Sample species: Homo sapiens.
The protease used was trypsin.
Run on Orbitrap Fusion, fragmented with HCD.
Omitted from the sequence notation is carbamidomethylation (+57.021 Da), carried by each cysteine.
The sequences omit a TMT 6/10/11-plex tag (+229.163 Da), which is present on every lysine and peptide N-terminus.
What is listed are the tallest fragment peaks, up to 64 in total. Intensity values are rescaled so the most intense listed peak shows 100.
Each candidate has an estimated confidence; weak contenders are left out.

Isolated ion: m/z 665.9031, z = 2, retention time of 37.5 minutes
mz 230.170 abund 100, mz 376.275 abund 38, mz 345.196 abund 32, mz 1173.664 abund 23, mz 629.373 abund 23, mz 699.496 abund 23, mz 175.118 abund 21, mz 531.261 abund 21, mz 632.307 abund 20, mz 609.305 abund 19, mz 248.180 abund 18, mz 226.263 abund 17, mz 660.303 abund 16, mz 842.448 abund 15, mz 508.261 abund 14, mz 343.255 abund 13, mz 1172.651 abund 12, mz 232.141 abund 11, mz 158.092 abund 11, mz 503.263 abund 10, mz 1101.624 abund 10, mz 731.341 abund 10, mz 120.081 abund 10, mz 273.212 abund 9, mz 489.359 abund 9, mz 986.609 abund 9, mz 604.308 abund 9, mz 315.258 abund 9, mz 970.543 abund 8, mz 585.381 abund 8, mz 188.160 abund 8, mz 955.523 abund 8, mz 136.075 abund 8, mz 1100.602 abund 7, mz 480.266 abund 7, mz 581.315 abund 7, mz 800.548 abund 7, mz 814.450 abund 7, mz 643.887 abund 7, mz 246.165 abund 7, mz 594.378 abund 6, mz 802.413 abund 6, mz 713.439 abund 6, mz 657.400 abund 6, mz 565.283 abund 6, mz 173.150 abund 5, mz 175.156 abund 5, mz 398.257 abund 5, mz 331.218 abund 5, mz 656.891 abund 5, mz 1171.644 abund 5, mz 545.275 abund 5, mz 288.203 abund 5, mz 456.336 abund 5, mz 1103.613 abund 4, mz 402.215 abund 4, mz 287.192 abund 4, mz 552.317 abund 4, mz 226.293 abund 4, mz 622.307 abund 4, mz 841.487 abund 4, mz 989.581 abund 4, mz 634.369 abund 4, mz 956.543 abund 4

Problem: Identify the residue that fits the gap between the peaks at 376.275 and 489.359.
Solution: Gap: 113.084 | Match: leucine or isoleucine (L/I) | Residue mass: 113.084

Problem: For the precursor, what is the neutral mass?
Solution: 1329.792 Da, calculated as (m/z − 1.00728) × 2.

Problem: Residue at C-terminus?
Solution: Residue: lysine (K).

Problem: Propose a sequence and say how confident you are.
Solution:
  DGETPLIK | very strong, 99%

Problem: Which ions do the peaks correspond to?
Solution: 230.170: whole tag; 345.196: b1+; 376.275: y1+; 402.215: b2+; 489.359: y2+; 503.263: a3+; 531.261: b3+; 632.307: b4+; 656.891: precursor-H2O++; 699.496: y4+; 800.548: y5+; 814.450: a6+; 842.448: b6+; 955.523: b7+; 986.609: y7+

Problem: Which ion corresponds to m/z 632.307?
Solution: At m/z 632.307: b4+, corresponding to the first 4 residues (DGET), charge 1+.

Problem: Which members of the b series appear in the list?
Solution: b1, b2, b3, b4, b6 and b7.

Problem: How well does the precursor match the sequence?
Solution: Computed m/z 665.9028, giving +0.5 ppm error.

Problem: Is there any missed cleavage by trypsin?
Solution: No missed cleavages.